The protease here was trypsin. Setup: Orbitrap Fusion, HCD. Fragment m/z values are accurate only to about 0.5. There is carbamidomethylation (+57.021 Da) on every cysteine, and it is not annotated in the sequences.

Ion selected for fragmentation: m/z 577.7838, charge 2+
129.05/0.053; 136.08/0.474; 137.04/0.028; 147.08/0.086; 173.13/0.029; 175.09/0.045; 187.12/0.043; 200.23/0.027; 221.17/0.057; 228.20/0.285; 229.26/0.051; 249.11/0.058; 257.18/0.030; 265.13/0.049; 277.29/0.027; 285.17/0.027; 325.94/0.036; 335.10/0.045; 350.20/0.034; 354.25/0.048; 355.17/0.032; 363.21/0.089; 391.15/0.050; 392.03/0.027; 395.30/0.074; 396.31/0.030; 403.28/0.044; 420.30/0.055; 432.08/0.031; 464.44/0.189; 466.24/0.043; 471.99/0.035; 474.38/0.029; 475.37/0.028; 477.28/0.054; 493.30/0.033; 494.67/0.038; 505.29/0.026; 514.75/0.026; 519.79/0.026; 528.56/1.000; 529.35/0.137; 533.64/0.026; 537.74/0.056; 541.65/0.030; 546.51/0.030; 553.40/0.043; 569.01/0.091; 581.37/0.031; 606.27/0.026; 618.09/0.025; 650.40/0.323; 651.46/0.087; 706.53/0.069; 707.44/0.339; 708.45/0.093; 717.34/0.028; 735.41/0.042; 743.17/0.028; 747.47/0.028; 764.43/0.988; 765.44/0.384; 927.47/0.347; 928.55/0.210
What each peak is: 147.08 -> y(1)+ | 650.40 -> y(6)+ | 707.44 -> y(7)+ | 764.43 -> y(8)+ | 505.29 -> b(5)+ | 363.21 -> a(3)+ | 420.30 -> a(4)+ | 477.28 -> a(5)+ | 569.01 -> prec-H2O++ | 651.46 -> y(6)+ isotope | 708.45 -> y(7)+ isotope | 765.44 -> y(8)+ isotope
Candidate: MMKGGMAGLMK (likely, 80%)